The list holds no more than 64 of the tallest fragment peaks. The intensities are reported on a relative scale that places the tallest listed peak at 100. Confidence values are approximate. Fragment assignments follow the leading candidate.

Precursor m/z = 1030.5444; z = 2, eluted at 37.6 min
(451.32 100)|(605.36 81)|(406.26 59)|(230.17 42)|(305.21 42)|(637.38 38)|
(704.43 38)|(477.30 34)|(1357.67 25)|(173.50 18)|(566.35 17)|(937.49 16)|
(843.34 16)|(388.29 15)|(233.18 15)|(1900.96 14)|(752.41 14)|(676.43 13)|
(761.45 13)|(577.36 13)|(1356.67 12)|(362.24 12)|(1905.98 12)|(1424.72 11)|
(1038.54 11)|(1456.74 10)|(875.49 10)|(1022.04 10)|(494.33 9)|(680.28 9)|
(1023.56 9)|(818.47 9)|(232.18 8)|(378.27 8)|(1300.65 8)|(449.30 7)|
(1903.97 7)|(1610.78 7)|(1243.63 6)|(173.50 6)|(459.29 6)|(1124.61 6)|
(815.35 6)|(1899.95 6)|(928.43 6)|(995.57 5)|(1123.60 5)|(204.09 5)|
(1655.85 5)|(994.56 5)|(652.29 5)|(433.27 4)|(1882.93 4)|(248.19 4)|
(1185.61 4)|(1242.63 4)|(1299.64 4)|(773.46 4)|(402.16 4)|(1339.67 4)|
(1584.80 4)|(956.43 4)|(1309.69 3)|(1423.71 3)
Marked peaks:
- y1+, 451.32
- y2+, 566.35
- y3+, 637.38
- y4+, 752.41
- y6+, 937.49
- y7+, 1038.54
- y8+, 1185.61
- y9+, 1242.63
- y10+, 1299.64
- y11+, 1356.67
- b1+, 406.26
- b2+, 477.30
- b3+, 605.36
- b4+, 704.43
- b5+, 761.45
- b6+, 818.47
- b7+, 875.49
- b9+, 1123.60
- b12+, 1423.71
- b2-H2O+, 459.29
- a1+, 378.27
- a2+, 449.30
- a3+, 577.36
- a4+, 676.43
- p-NH3++, 1022.04
- internal-TGQD, 402.16
- cleaved tag, 305.21
- b9+ isotope, 1124.61
Peptide candidates:
* [TMTpro]-TAQVGGGFTGQDADK[TMTpro] [0.99]
Mods: a TMTpro tag on the N-terminus and a TMTpro tag on K15
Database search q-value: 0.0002
Protein's organism: Rattus norvegicus
Order not shown by the fragments: G10-Q11

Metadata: The sample comes from Rattus norvegicus. The proteins had been digested by trypsin. The mass spectrometer used was Orbitrap Fusion, with HCD as the fragmentation method.